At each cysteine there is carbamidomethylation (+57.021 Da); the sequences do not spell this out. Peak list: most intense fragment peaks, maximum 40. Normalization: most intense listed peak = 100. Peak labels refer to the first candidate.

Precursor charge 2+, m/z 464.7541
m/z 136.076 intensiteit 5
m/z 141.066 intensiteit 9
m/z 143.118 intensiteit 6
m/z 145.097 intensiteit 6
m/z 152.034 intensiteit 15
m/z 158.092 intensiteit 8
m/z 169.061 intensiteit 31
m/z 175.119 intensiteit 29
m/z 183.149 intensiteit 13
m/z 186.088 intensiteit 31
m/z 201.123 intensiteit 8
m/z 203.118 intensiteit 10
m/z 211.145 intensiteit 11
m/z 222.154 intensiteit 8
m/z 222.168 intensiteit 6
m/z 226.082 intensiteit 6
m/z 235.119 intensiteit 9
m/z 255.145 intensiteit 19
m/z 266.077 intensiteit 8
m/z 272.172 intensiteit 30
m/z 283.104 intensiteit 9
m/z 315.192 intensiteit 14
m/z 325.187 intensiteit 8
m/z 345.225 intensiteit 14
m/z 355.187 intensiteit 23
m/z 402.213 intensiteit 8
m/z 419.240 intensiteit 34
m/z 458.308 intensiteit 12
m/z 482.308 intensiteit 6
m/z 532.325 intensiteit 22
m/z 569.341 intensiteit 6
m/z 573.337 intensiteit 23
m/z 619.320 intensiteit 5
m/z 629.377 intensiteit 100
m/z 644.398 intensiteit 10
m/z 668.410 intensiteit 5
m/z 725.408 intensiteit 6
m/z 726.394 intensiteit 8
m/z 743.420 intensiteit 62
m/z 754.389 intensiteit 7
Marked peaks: 175.119 is y_1+ +R; 272.172 is y_2+ +P; 419.240 is y_3+ +F; 532.325 is y_4+ +L; 629.377 is y_5+ +P; 315.192 is y_5++; 743.420 is y_6+ +N; 186.088 is b_2+ +GQ; 754.389 is b_7+; 255.145 is y_2-NH3+; 402.213 is y_3-NH3+; 726.394 is y_6-NH3+; 169.061 is b_2-NH3+; 283.104 is b_3-NH3+; 158.092 is a_2+; 183.149 is int PL-CO; 211.145 is int PL; 325.187 is int NPL
Proposed peptides:
* GQNPLFPR (99%)
PTMs: none | Elemental formula: C42H65N13O11 | Matched intensity: 68% | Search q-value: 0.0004 | Species: Cajanus cajan | Precursor neutral mass: 927.494 Da

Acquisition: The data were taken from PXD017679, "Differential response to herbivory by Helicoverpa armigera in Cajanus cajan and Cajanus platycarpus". Sample source (organism): Cajanus cajan. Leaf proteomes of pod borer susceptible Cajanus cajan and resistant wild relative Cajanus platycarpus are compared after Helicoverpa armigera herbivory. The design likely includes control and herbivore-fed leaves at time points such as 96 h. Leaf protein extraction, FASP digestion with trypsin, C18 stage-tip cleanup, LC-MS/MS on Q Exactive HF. Recorded for this sample: material: leaf. The digestion used trypsin. Instrument for these spectra: Q Exactive HF.